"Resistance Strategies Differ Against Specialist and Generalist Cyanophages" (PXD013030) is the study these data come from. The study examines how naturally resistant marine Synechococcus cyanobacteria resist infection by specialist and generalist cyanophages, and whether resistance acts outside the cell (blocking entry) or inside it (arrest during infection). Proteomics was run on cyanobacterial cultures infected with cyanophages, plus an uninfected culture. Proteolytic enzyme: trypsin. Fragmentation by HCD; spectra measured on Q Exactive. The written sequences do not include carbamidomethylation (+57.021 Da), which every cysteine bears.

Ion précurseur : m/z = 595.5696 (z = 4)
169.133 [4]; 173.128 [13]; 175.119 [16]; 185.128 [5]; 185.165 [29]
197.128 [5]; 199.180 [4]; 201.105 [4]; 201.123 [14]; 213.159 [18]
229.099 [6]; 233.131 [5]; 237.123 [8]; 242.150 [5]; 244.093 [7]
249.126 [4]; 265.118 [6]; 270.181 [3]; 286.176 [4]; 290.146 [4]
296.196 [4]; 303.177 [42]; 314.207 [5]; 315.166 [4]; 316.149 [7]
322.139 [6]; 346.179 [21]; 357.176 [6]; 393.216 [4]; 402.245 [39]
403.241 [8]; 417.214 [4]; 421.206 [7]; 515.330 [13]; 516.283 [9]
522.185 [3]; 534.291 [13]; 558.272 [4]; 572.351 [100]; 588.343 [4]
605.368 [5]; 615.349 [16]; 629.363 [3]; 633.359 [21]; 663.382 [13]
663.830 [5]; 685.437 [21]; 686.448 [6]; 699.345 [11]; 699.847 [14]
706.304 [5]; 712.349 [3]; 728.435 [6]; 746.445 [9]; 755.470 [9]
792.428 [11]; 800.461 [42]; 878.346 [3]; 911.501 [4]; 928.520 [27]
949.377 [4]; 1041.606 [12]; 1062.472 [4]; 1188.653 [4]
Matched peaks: 173.128 VT-CO internal, 175.119 y1, 185.128 LA internal, 185.165 a2, 201.123 VT internal, 213.159 b2, 237.123 TY-CO internal, 242.150 IQ internal, 244.093 QD internal, 265.118 TY internal, 270.181 GVL internal, 296.196 b3-H2O, 303.177 y3, 314.207 b3, 322.139 TYG internal, 357.176 IQD internal, 402.245 y4, 421.206 VTYG internal, 515.330 y5, 516.283 b5-H2O, 534.291 b5, 572.351 y6, 605.368 a6, 615.349 b6-H2O, 633.359 b6, 685.437 y7, 728.435 b7-H2O, 746.445 b7, 800.461 y8, 911.501 y9-NH3, 928.520 y9, 1041.606 y10
Assignment: LVTYGVLAGSTEM[+15.9949]IQDIGLVGAR
Estimated confidence: secure
Formula: C104H175N27O34S; Theoretical neutral mass: 2378.2515 Da; Intensity explained: 73%; Bonds covered: 14 of 22; Precursor neutral mass: 2378.249 Da; Order taken from the database: L1-V2, Y4-G5, A8-M13, G21-A22